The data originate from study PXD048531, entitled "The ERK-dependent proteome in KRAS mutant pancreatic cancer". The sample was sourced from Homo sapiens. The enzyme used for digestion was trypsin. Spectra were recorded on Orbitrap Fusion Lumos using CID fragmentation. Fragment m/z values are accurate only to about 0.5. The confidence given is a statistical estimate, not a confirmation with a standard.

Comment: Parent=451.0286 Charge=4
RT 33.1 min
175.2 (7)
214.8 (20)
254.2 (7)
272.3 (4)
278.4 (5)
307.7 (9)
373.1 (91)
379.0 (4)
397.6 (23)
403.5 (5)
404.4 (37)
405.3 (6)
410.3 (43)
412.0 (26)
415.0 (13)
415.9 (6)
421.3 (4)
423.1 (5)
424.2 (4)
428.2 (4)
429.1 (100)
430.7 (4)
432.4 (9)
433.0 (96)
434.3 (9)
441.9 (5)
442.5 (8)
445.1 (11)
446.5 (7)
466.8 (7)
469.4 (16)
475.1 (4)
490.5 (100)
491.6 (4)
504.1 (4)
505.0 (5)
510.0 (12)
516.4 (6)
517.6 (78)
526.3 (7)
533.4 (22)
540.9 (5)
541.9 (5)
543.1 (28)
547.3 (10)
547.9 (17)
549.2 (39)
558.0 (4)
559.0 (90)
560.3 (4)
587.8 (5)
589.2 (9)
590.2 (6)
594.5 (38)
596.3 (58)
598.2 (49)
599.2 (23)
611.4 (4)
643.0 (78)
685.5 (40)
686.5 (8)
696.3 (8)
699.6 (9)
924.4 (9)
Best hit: (+304.21)-VLPAHDASK(+304.21)VR
Estimated confidence: high, 99%
Also possible: -
Modifications: a TMTpro tag on the N-terminus and a TMTpro tag on K9 | Calculated mass: 1800.0867 Da | Mass error: -0.8 ppm | Intensity explained: 63% | Precursor neutral mass: 1800.085 Da
Fragment matches:
175.2 (7) y1
214.8 (20) ?
254.2 (7) ?
272.3 (4) ?
278.4 (5) ?
307.7 (9) ?
373.1 (91) y7+++
379.0 (4) ?
397.6 (23) y4++
403.5 (5) ?
404.4 (37) b1
405.3 (6) b1 M+1
410.3 (43) ?
412.0 (26) b5++
415.0 (13) ?
415.9 (6) ?
421.3 (4) ?
423.1 (5) ?
424.2 (4) ?
428.2 (4) ?
429.1 (100) y9+++
430.7 (4) ?
432.4 (9) ?
433.0 (96) y5++
434.3 (9) ?
441.9 (5) ?
442.5 (8) ?
445.1 (11) ?
446.5 (7) ?
466.8 (7) ?
469.4 (16) b6++
475.1 (4) ?
490.5 (100) y6++
491.6 (4) ?
504.1 (4) ?
505.0 (5) b7++
510.0 (12) ?
516.4 (6) ?
517.6 (78) b2
526.3 (7) ?
533.4 (22) ?
540.9 (5) ?
541.9 (5) ?
543.1 (28) b10+++
547.3 (10) ?
547.9 (17) ?
549.2 (39) ?
558.0 (4) ?
559.0 (90) y7++
560.3 (4) ?
587.8 (5) ?
589.2 (9) ?
590.2 (6) ?
594.5 (38) y8++
596.3 (58) ?
598.2 (49) ?
599.2 (23) ?
611.4 (4) ?
643.0 (78) y9++
685.5 (40) b4
686.5 (8) b4 M+1
696.3 (8) ?
699.6 (9) y10++
924.4 (9) ?